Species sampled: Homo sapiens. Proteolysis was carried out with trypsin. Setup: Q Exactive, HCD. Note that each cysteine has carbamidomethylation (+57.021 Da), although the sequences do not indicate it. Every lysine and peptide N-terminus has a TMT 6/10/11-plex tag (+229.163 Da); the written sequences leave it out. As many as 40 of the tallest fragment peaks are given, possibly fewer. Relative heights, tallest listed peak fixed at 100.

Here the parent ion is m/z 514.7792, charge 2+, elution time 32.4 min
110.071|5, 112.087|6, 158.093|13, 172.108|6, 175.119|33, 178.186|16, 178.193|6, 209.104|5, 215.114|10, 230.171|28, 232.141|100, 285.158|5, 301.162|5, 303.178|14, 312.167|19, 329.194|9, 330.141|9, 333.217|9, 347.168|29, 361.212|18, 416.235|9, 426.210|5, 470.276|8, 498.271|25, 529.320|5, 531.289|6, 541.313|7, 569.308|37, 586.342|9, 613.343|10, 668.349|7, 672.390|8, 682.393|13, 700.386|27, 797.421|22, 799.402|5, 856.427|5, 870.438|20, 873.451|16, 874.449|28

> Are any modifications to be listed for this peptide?
Yes (deamidation on N5).

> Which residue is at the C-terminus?
R, that is, arginine.

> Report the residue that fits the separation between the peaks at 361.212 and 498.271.
The spacing of 137.059 matches histidine (H), whose residue mass is 137.059.

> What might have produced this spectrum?
1. MHAIN[Deamidated]GR 99%

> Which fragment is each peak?
imm(H) at 110.071, imm(R-NH3) at 112.087, y1-NH3+ at 158.093, y1+ at 175.119, HA internal at 209.104, y2-NH3+ at 215.114, whole tag at 230.171, y2+ at 232.141, y3-NH3+ at 330.141, a1+ at 333.217, y3+ at 347.168, b1+ at 361.212, a2+ at 470.276, b2+ at 498.271, y5+ at 531.289, a3+ at 541.313, b3+ at 569.308, y6+ at 668.349, b4+ at 682.393, b5+ at 797.421

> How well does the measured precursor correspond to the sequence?
Theoretical m/z = 514.7791, thus error = +0.3 ppm.

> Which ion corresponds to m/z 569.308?
Peak at m/z 569.308, assigned b3+: the first 3 residues (MHA), charge 1+.

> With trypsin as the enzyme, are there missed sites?
No missed sites.

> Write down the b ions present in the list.
b1, b2, b3, b4 and b5.